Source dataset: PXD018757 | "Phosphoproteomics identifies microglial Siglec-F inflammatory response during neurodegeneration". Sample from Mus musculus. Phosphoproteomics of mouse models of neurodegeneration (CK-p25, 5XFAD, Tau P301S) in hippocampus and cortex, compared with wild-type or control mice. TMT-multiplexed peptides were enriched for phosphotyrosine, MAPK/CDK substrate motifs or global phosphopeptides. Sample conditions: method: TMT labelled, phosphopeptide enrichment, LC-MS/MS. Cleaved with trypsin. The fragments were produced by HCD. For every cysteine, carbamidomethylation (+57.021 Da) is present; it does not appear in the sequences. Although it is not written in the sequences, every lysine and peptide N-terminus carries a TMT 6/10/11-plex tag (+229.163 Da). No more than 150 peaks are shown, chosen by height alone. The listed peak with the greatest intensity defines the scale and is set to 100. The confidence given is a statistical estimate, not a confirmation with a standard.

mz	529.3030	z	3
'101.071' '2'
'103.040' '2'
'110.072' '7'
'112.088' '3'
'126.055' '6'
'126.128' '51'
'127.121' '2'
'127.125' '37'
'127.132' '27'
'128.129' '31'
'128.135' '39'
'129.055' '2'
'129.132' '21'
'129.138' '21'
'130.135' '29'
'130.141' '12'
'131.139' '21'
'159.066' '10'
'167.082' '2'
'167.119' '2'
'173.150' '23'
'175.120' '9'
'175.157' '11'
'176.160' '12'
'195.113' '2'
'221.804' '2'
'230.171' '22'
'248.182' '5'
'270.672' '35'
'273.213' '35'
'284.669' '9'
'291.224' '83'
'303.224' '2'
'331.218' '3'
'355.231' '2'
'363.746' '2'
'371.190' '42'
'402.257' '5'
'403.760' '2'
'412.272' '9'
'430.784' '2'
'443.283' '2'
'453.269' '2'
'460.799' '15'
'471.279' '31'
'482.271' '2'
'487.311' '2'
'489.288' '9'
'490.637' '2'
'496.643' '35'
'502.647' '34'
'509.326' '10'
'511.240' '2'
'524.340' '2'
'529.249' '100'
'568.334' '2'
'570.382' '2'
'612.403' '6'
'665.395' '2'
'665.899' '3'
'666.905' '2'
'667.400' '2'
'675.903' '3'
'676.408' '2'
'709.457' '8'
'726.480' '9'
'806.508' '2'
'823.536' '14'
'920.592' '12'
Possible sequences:
* TAS(ph)PPPPPKR, 99%
Calculated monoisotopic mass: 1584.8795 Da; Precursor error: +4.8 ppm; Explained intensity: 51%; Bond coverage: 7 of 9; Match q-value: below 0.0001; Protein match: Serine/arginine repetitive matrix protein 1 (Srrm1, Q52KI8); Species: Mus musculus
Fragment ions: 112.088 (imm R-NH3) | 126.128 (reporter ion) | 127.121 (reporter ion) | 127.125 (reporter ion) | 127.132 (reporter ion) | 128.129 (reporter ion) | 128.135 (reporter ion) | 129.132 (reporter ion) | 129.138 (reporter ion) | 130.135 (reporter ion) | 130.141 (reporter ion) | 131.139 (reporter ion) | 175.120 (y1) | 230.171 (tag ion) | 303.224 (a1) | 331.218 (b1) | 355.231 (y4-NH3++) | 363.746 (y4++) | 402.257 (b2) | 403.760 (y5-NH3++) | 412.272 (y5++) | 460.799 (y6++) | 471.279 (b3-H3PO4) | 496.643 (parent-H3PO4+++) | 509.326 (y7++) | 568.334 (b4-H3PO4) | 612.403 (y3-NH3) | 709.457 (y4-NH3) | 726.480 (y4) | 806.508 (y5-NH3) | 823.536 (y5) | 920.592 (y6)